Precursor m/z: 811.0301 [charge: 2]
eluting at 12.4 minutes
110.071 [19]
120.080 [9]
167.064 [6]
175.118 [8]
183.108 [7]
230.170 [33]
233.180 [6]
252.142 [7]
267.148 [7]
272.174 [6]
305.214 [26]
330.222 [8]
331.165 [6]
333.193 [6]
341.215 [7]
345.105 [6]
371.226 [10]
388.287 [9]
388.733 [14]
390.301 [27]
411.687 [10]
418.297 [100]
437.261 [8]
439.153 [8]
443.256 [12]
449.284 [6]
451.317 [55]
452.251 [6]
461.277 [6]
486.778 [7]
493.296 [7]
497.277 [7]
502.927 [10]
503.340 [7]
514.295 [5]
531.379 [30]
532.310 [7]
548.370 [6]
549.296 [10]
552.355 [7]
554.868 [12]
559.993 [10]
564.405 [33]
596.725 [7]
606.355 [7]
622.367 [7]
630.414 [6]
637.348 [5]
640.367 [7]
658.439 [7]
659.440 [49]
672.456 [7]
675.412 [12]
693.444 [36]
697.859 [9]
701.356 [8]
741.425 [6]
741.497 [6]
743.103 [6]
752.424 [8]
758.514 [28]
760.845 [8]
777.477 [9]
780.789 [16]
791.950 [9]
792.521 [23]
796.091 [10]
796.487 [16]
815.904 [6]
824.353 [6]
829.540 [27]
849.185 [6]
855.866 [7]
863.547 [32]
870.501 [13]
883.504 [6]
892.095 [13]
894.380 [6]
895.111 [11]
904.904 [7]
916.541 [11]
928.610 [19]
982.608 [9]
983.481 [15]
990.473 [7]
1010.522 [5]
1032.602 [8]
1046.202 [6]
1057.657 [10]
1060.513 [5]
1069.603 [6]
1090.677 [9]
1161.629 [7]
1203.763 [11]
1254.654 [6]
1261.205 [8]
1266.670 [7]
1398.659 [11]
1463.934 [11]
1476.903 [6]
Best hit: (tmtpro)-IIQVAVELK(tmtpro)
Match confidence: 0.99
Runners-up: none
Modified residues: a TMTpro tag on the N-terminus and a TMTpro tag on K9
Elemental formula: C63[13C]14H135N13[15N]4O19
Monoisotopic mass: 1620.0471 Da
Share of listed intensity explained: 43%
Bond coverage: 8 of 8
From protein: Breast cancer anti-estrogen resistance protein 3 (BCAR3, O75815)
Peaks accounted for: 305.21 intact tag, 341.22 IQV internal, 390.30 a1, 418.30 b1, 451.32 y1, 531.38 b2, 564.41 y2, 659.44 b3, 693.44 y3, 758.51 b4, 792.52 y4, 829.54 b5, 863.55 y5, 928.61 b6, 1057.66 b7, 1090.68 y7, 1203.76 y8

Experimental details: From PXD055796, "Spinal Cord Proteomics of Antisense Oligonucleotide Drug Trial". Sampled organism(s): Homo sapiens. The sample: run type: fraction series; material: spinal cord tissue; extract: high-pH reversed-phase peptide fraction; fraction: 25. Protease for the digest: trypsin. Instrument: Orbitrap Astral; fragmentation: HCD.